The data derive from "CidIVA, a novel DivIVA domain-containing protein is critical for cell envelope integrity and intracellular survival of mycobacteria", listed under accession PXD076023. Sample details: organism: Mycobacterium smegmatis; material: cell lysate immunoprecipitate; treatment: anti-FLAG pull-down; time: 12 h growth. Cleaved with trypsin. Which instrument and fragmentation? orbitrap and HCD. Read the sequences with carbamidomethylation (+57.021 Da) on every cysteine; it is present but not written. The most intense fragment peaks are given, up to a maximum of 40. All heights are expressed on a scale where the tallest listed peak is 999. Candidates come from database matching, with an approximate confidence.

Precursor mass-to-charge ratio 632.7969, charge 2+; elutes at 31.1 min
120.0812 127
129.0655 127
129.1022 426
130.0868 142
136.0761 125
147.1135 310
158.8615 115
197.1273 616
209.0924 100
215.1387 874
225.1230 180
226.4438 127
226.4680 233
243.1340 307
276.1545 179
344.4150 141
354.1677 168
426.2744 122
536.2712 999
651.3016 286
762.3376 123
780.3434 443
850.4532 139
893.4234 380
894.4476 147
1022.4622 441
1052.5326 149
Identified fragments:
y(1) 147.11
y(2) 276.15
y(4) 536.27
y(5) 651.30
y(6) 780.34
y(7) 893.42
y(8) 1022.46
b(2) 243.13
y(1)-H2O 129.10
y(1)-NH3 130.09
y(6)-H2O 762.34
b(2)-H2O 225.12
b(3)-H2O 354.17
a(2) 215.14
imm(Y) 136.08
Potential peptides:
* EIELEDPYEK (0.90)
Modifications: none
Elemental formula: C56H85N11O22
Calculated monoisotopic mass: 1263.5871 Da
Mass error: -6.2 ppm
Cleavages seen: 7 of 9
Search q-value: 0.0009
Stretches of unproven order: E1-I2, P7-Y8